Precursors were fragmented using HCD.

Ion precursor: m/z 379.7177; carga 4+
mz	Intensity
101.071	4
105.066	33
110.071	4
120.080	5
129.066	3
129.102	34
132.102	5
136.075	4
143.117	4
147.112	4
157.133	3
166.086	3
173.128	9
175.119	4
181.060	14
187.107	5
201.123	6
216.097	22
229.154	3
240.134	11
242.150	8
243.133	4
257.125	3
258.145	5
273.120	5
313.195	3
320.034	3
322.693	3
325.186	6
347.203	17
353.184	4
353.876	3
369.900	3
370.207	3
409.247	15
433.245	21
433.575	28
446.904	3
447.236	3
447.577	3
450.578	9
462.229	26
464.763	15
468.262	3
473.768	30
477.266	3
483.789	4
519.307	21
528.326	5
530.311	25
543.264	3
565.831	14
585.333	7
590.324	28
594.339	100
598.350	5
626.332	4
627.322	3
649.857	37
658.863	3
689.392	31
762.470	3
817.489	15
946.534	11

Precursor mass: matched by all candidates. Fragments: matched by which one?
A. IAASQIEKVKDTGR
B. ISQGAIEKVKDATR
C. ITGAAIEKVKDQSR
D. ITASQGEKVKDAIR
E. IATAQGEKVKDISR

The answer is B.

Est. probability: 99%
Peak labels:
101.071 → imm. Q
129.066 → int(GA)
173.128 → a2+
175.119 → y1+
201.123 → b2+
216.097 → int(SQ)
240.134 → int(EK-H2O)
242.150 → int(GAI)
243.133 → int(IE)
257.125 → int(QGA)
258.145 → int(EK)
273.120 → int(SQG)
347.203 → y3+
353.876 → y9+++
370.207 → int(QGAI)
409.247 → y7++
462.229 → y4+
464.763 → y8-H2O++
468.262 → y13+++
473.768 → y8++
519.307 → b10-NH3++
530.311 → y9++
565.831 → y10++
585.333 → b11++
590.324 → y5+
594.339 → y11++
649.857 → y12-NH3++
689.392 → y6+
817.489 → y7+
946.534 → y8+